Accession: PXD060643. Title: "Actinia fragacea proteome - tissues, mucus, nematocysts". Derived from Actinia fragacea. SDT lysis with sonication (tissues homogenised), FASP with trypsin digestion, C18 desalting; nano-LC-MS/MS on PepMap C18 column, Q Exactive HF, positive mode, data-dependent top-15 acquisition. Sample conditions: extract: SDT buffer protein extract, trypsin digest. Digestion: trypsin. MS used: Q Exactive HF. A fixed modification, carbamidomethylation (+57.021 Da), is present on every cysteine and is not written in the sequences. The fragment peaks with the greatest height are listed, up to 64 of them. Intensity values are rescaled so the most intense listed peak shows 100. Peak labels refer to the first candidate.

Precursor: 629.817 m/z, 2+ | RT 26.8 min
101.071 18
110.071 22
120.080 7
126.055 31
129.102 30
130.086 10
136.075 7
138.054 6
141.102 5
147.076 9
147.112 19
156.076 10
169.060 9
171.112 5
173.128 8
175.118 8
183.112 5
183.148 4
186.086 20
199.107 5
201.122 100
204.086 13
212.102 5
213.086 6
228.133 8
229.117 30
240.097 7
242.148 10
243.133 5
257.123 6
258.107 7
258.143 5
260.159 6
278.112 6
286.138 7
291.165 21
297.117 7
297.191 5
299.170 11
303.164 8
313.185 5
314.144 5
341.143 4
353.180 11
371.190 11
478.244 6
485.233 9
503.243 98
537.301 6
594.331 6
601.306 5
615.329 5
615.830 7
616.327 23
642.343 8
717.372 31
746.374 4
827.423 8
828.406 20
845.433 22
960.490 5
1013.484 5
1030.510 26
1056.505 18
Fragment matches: a2+ = 201.122, y5+ = 503.243, y7+ = 717.372, b2+ = 229.117, y1-H2O+ = 129.102, y10+ = 1030.510, y6+ = 616.327, y8+ = 845.433, y3+ = 291.165, y8-NH3+ = 828.406, internal GQ = 186.086, y1+ = 147.112, immonium Q = 101.071, internal IGQ = 299.170, y1-NH3+ = 130.086, y5-H2O+ = 485.233, y8-H2O+ = 827.423, b3+ = 286.138, y9-H2O++ = 478.244, internal PD = 213.086, internal QQ = 257.123, y10-NH3+ = 1013.484, a3+ = 258.143, internal GQQ = 314.144, internal IG = 171.112
Peptide matches:
1. DIGQQTLPDGSK	99%
PTMs: none; Share of listed intensity explained: 63%; Measured neutral mass: 1257.619 Da